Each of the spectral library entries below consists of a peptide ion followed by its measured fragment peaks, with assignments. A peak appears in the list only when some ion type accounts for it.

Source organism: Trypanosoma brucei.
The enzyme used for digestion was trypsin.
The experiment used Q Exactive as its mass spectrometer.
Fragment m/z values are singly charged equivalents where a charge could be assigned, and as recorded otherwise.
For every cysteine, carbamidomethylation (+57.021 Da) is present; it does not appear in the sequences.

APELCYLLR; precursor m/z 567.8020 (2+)
102.055 47 immonium E
136.076 65 immonium Y
141.102 35 a2+
158.092 8 y1-NH3+
169.097 39 b2+
175.119 58 y1+
288.203 6 y2+
298.140 10 b3+
401.284 6 y3+
564.348 22 y4+
724.380 64 y5+
837.463 100 y6+
966.506 87 y7+
1063.561 51 y8+
Probability: 99%

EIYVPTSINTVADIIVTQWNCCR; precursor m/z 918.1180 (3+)
101.071 6 immonium Q
136.076 100 immonium Y
159.092 10 immonium W
175.119 25 y1+
197.128 9 int. VP
199.182 5 int. II-CO
201.124 4 int. SI
215.140 44 a2+
225.124 6 b2-H2O+
227.176 10 int. II
230.114 4 int. TQ
235.145 10 int. YV-CO
243.134 70 b2+
263.139 5 int. YV
268.130 10 int. PTS-H2O
286.141 10 int. PTS
315.166 5 int. SIN
388.189 34 b3-H2O+
406.198 78 b3+
477.274 8 a4+
505.266 18 b4+
513.266 11 int. PTSIN
609.224 44 y4+
614.313 15 int. PTSINT
795.306 75 y5+
923.362 29 y6+
1024.409 84 y7+
1123.478 79 y8+
1236.574 22 y9+
1535.704 17 y12+
Probability: 99%

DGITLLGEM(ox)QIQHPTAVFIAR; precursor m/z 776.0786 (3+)
101.072 6 immonium Q
102.056 7 immonium E
104.054 9 immonium M
110.072 9 immonium H
120.081 23 immonium F
173.057 6 b2+
175.119 21 y1+
187.145 17 int. IT-CO
197.129 8 int. IT-H2O
215.140 18 int. IT
246.156 8 y2+
258.146 9 a3+
286.140 16 b3+
369.177 42 b4-H2O+
387.188 23 b4+
389.183 20 int. M(ox)QI
482.263 20 b5-H2O+
500.274 11 b5+
506.308 11 y4+
764.416 14 y13++
874.517 100 y8+
970.521 9 y17++
1011.574 46 y9+
1139.644 36 y10+
1649.881 50 y15-CH4SO+
1713.877 80 y15+
1762.966 40 y16-CH4SO+
1826.964 53 y16+
2041.105 16 y18+
Probability: 99%

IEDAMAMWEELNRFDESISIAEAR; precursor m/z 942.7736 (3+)
102.056 5 immonium E
120.081 14 immonium F
175.120 15 y1+
183.113 11 int. SI-H2O
200.140 13 int. LN-CO
201.124 8 int. SI
215.140 17 a2+
228.135 23 int. LN
243.133 17 b2+
246.157 17 y2+
316.115 5 int. EDA
318.112 6 int. DAM
358.163 22 b3+
429.201 9 b4+
939.963 17 y16++
975.519 12 y9+
1357.120 5 y23++
1620.837 8 y14+
1749.874 11 y15+
2065.005 76 y17+
2196.045 100 y18+
2267.081 98 y19+
2398.118 45 y20+
2469.142 13 y21+
2584.184 41 y22+
Probability: 99%